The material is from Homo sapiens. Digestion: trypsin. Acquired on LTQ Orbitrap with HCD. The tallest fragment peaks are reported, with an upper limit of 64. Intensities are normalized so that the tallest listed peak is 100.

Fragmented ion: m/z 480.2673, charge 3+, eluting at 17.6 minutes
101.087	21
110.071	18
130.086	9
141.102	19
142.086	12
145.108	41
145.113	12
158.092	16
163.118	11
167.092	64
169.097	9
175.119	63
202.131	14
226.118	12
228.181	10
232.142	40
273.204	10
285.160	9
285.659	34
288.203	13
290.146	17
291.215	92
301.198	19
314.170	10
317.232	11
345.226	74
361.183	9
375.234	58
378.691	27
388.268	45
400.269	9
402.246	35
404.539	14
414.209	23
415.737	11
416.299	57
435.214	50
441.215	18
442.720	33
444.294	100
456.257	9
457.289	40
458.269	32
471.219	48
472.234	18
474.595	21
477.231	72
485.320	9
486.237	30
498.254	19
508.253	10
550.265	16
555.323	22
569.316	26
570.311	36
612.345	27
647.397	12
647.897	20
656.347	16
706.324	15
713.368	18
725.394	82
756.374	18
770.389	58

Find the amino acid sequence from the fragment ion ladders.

From precursor m/z 480.2673 and charge 3+, the neutral mass comes to 1437.780 Da.

y ladder, starting at 19.018 for water plus a proton, read from the C-terminus:
y1 175.119: +156.101 = R
y2 288.203: +113.084 = L/I
y3 375.234: +87.031 = S
y4 569.316: +194.082 = H(+57.02)
y5 656.347: +87.031 = S
y6 713.368: +57.021 = G
y7 770.389: +57.021 = G
Difference between MH+ and the last y ion: 668.40 = residues not identified by this step

With a proton (1.007) as the starting point, the b ladder from the N-terminus reads:
b1 232.142: +231.135 = S with the terminal +144.10
b2 345.226: +113.084 = L/I
b3 444.294: +99.068 = V

From b 444.294, y 770.389 and the neutral mass: 225.11 = a gap consistent with P + Q

From these steps alone: (itraq4)-SLV(225.11 Da)GGSH(cam)SLR. L stands for leucine or isoleucine, which have the same mass.

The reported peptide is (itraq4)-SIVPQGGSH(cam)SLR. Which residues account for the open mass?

225.11: PQ, 225.111 by calculation
The peptide's calculated mass is 1437.781 Da.

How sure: 90%
Interpreted peaks: 175.119 is y1+, 288.203 is y2+, 375.234 is y3+, 569.316 is y4+, 285.160 is y4++, 656.347 is y5+, 713.368 is y6+, 770.389 is y7+, 498.254 is y9++, 232.142 is b1+, 345.226 is b2+, 444.294 is b3+, 158.092 is y1-NH3+, 441.215 is y8-NH3++, 317.232 is a2+, 416.299 is a3+, 474.595 is p-NH3+++, 110.071 is imm(H), 145.108 is cleaved tag